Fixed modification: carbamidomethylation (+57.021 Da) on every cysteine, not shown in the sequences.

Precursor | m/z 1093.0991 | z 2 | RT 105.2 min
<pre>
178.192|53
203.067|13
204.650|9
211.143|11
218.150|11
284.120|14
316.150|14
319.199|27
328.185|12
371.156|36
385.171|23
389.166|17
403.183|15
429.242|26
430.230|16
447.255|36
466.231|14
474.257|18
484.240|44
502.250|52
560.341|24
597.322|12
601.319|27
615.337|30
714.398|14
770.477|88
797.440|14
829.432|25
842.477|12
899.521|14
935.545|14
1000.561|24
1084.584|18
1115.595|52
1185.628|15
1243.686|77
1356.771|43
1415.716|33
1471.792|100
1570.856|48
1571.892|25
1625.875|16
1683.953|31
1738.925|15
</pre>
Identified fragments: 1471.792 [y13] | 770.477 [y7] | 1243.686 [y11] | 1115.595 [y10] | 502.250 [b5] | 1570.856 [y14] | 484.240 [b5-H2O] | 1356.771 [y12] | 447.255 [y4] | 1415.716 [b13] | 1683.953 [y15] | 615.337 [b6] | 319.199 [y3] | 429.242 [y4-H2O] | 829.432 [b8] | 1000.561 [y9] | 560.341 [y5] | 385.171 [b4-H2O] | 474.257 [a5] | 1084.584 [parent-NH3^2] | 389.166 [int. SDSV] | 1625.875 [b15] | 430.230 [y4-NH3] | 1185.628 [b11] | 403.183 [b4] | 1738.925 [b16] | 316.150 [b3] | 714.398 [b7] | 899.521 [y8] | 935.545 [y17^2] | 203.067 [int. SD] | 842.477 [y15^2] | 597.322 [b6-H2O] | 328.185 [int. LVD] | 218.150 [y2] | 211.143 [int. PL]
Ranking:
1) ISDSVLVDIKDTEPLIQTAK (99%)
Mods: none
Share of listed intensity explained: 84%
Cleavages seen: 15 of 19
From protein: T-complex protein 1 subunit epsilon (CCT5, P48643)
Location: 151-170
Measured neutral mass: 2184.184 Da

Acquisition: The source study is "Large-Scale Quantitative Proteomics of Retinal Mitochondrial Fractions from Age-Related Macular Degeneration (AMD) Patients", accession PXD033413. Biological source: Homo sapiens. Experimental condition: material: retinal pigment epithelium, organelle-enriched fraction; clinical group: early AMD (Minnesota Grading System stage 2). Proteolytic enzyme: trypsin. Note that the instrument was Orbitrap Fusion Lumos.